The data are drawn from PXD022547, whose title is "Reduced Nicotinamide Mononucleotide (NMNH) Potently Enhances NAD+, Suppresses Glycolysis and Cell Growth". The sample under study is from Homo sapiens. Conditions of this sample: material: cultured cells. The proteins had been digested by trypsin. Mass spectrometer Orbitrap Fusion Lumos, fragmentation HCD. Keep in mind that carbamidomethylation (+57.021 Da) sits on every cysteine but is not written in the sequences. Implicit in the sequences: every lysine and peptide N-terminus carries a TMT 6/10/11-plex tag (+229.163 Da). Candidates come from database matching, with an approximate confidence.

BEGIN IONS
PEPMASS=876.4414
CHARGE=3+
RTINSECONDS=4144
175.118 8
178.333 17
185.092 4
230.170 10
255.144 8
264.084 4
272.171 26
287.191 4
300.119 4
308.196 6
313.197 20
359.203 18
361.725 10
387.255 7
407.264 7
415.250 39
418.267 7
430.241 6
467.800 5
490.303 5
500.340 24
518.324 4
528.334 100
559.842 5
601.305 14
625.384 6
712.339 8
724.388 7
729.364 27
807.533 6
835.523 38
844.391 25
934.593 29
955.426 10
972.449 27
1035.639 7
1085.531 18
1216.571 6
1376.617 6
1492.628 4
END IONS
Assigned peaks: 175.12 y1 +R, 272.17 y2 +P, 359.20 y3 +S, 430.24 y4 +A, 601.31 y6 +GN, 729.36 y7 +Q, 844.39 y8 +D, 972.45 y9 +Q, 1085.53 y10 +I, 1216.57 y11 +M, 287.19 b1 +G, 415.25 b2 +Q, 528.33 b3 +I, 625.38 b4 +P, 835.52 b6 +PL, 934.59 b7 +V, 1035.64 b8 +T, 255.14 y2-NH3, 712.34 y7-NH3, 955.43 y9-NH3, 387.26 a2, 500.34 a3, 807.53 a6, 185.09 internal-SP, 308.20 internal-IPP, 407.26 internal-PPLV, 230.17 cleaved tag
Call: GQIPPLVTTDCMIQDQGNASPR
Probability: 99%
Also possible: none close
Modified residues: only the fixed ones
Formula: C107[13C]4H184N31[15N]O37S2
Calculated mass: 2626.3046 Da
Mass error: -0.9 ppm
Matched intensity: 83%
Bonds covered: 17 of 21
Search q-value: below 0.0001
Source protein: Protein transport protein Sec24D (SEC24D, O94855)
Location: 289-310
Neutral mass: 2626.302 Da
Residues the ladder does not order: P5-L6, T9-C11, G17-N18